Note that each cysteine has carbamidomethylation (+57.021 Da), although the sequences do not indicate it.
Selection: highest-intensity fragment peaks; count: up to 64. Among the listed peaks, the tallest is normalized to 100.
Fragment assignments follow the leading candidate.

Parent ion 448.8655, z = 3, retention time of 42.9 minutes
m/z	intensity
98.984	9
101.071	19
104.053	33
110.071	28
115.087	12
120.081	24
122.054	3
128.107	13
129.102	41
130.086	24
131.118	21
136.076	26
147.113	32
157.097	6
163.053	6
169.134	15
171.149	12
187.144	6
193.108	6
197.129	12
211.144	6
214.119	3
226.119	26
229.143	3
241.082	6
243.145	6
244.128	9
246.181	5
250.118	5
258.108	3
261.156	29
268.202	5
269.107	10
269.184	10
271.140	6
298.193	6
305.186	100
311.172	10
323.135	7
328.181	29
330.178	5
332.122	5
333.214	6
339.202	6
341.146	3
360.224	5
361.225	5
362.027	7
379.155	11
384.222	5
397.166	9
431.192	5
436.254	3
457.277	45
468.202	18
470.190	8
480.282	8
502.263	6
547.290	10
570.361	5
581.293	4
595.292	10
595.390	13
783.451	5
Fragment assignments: y1-H2O at 129.102 | M immonium at 104.053 | y1 at 147.113 | F immonium at 120.081 | y1-NH3 at 130.086 | Q immonium at 101.071 | y4 at 480.282 | b4-H2O at 470.190 | y3 at 333.214 | y2 at 246.181 | b3-H2O at 341.146
Putative IDs:
1. ETQEMMDFSVK [99%]
Modified residues: none | Elemental formula: C56H89N13O21S2 | Theoretical neutral mass: 1343.5737 Da | Mass error: +0.7 ppm | Explained intensity: 24% | Bonds covered: 4 of 10 | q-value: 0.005 | Precursor neutral mass: 1343.575 Da

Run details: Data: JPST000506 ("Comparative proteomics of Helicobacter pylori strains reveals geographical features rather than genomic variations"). Sample conditions: organism: Helicobacter pylori. Peptides were generated by digestion with trypsin.